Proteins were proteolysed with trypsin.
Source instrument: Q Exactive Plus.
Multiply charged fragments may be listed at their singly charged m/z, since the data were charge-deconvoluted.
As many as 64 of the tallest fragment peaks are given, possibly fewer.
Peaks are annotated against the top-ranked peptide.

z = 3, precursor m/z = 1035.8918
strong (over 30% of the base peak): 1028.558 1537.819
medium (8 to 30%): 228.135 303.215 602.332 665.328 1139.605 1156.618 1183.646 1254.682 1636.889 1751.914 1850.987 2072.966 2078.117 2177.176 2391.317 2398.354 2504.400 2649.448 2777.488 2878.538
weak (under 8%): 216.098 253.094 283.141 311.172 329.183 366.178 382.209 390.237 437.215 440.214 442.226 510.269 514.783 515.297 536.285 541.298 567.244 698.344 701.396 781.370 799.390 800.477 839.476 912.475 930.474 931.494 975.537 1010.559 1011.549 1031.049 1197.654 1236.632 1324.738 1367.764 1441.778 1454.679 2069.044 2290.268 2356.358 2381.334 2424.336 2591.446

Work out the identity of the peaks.
y2 +KR	303.22
y4 +PD	515.30
y5 +S	602.33
y6 +V	701.40
y8 +MV	931.49
y9++ +P	514.78
y14	1537.82
y15 +V	1636.89
y16 +D	1751.91
y18++ +VV	975.54
y20 +VQ	2177.18
y21 +L	2290.27
y22 +T	2391.32
y23 +L	2504.40
y24 +S	2591.45
y25++ +G	1324.74
y26 +E	2777.49
y27 +T	2878.54
b2 +LN	228.14
b3 +T	329.18
b10	1028.56
b11 +Q	1156.62
b18	1850.99
b20 +VQ	2078.12
y19-NH3++	1031.05
b3-H2O	311.17
b4-H2O	440.21
b7-NH3	698.34
b8-NH3	799.39
b9-NH3	912.48
b10-H2O	1010.56
b10-NH3	1011.55
b11-NH3	1139.61
internal NT	216.10
internal PGQ	283.14
internal VPGQ	382.21
internal PGQVQ	510.27

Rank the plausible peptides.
{"LNTEGSLTLVQVVDVPGQVQPMVVSPDKR": "99%"}

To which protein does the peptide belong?
6-phosphogluconolactonase (pgl, A0ABD0BUN2), residues 20 to 48.